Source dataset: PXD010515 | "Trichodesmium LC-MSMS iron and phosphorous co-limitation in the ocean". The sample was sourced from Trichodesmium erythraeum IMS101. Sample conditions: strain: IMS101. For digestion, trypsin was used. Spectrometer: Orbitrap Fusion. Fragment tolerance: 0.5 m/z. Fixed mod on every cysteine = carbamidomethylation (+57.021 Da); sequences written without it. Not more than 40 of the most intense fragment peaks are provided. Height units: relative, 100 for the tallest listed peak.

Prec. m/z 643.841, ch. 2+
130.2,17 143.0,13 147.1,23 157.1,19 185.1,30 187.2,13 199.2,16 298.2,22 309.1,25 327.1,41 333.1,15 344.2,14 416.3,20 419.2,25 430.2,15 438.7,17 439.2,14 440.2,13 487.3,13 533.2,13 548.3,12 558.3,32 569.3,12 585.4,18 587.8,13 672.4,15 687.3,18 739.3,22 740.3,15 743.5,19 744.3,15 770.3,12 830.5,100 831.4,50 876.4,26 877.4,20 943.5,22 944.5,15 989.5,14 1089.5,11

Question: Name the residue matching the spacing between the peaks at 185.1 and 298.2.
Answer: Peak-to-peak difference 113.1; matches leucine or isoleucine (L/I), residue mass 113.1.

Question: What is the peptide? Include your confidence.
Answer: IALLHYQDGEK
Conf.: almost certain
Not ruled out: none close

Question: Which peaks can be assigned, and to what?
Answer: 185.1 b2, 876.4 y7, 147.1 y1, 298.2 b3, 739.3 y6, 157.1 a2, 438.7 y7 2+, 333.1 y3, 430.2 y4-H2O, 989.5 y8, 587.8 y10 2+, 548.3 b5

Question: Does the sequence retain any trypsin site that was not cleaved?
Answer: No site was missed.